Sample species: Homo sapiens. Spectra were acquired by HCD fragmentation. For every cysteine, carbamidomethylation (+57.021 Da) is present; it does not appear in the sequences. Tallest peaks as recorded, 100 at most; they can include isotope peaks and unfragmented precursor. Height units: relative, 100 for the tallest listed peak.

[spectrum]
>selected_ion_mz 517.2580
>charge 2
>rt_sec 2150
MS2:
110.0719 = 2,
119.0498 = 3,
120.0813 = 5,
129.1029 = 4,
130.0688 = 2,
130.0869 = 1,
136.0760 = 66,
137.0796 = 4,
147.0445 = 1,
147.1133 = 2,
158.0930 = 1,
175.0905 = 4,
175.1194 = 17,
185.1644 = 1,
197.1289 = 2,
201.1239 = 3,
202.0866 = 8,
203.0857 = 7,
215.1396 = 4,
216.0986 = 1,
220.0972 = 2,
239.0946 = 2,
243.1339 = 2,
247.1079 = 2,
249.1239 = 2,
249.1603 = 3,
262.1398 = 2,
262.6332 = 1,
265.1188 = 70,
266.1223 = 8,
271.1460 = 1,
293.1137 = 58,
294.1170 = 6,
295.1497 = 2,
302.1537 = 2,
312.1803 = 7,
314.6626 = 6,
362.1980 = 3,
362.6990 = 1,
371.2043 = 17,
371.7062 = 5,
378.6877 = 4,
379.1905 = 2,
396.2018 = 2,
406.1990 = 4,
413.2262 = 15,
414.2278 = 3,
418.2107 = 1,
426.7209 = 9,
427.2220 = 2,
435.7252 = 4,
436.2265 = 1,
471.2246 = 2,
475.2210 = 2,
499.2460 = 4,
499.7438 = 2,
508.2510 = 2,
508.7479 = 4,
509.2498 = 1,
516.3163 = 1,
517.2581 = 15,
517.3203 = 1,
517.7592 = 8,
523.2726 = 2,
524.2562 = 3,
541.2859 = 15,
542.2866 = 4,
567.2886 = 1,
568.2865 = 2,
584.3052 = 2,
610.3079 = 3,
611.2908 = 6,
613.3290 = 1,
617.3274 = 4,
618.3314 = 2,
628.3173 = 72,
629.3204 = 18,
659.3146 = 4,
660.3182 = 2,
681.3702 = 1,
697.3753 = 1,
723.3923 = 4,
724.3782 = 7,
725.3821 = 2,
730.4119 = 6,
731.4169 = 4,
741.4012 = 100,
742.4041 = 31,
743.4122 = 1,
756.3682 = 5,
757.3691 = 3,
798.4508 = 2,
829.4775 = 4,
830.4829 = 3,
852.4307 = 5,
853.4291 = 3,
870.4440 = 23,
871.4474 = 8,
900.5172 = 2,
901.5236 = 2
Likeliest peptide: YELSQTHR
How sure: almost certain, 99%
Also possible: none in contention
Calculated monoisotopic mass: 1032.4989 Da
Matched intensity: 85%
Bond coverage: 7 of 7
From protein: PRKCA-binding protein (PICK1, Q9NRD5)
Organism: Homo sapiens
Order taken from the database: none
Fragment ions: [(175.1194, "y1"), (312.1803, "y2"), (413.2262, "y3"), (541.2859, "y4"), (271.1460, "y4++"), (628.3173, "y5"), (314.6626, "y5++"), (741.4012, "y6"), (371.2043, "y6++"), (870.4440, "y7"), (435.7252, "y7++"), (293.1137, "b2"), (406.1990, "b3"), (158.0930, "y1-NH3"), (295.1497, "y2-NH3"), (396.2018, "y3-NH3"), (523.2726, "y4-H2O"), (524.2562, "y4-NH3"), (262.1398, "y4-H2O++"), (262.6332, "y4-NH3++"), (610.3079, "y5-H2O"), (611.2908, "y5-NH3"), (723.3923, "y6-H2O"), (724.3782, "y6-NH3"), (362.1980, "y6-H2O++"), (852.4307, "y7-H2O"), (426.7209, "y7-H2O++"), (475.2210, "b4-H2O"), (265.1188, "a2"), (508.2510, "prec-H2O++"), (508.7479, "prec-NH3++"), (517.2581, "prec++"), (201.1239, "int. LS"), (215.1396, "int. EL-CO"), (216.0986, "int. SQ"), (243.1339, "int. EL"), (110.0719, "H immonium"), (136.0760, "Y immonium"), (137.0796, "Y immonium isotope"), (266.1223, "a2 isotope"), (294.1170, "b2 isotope"), (362.6990, "y6-H2O++ isotope"), (371.7062, "y6++ isotope"), (414.2278, "y3 isotope"), (427.2220, "y7-H2O++ isotope"), (436.2265, "y7++ isotope"), (509.2498, "prec-NH3++ isotope"), (517.7592, "prec++ isotope"), (542.2866, "y4 isotope"), (629.3204, "y5 isotope"), (725.3821, "y6-NH3 isotope"), (742.4041, "y6 isotope"), (743.4122, "y6 2nd isotope"), (853.4291, "y7-H2O isotope"), (871.4474, "y7 isotope")]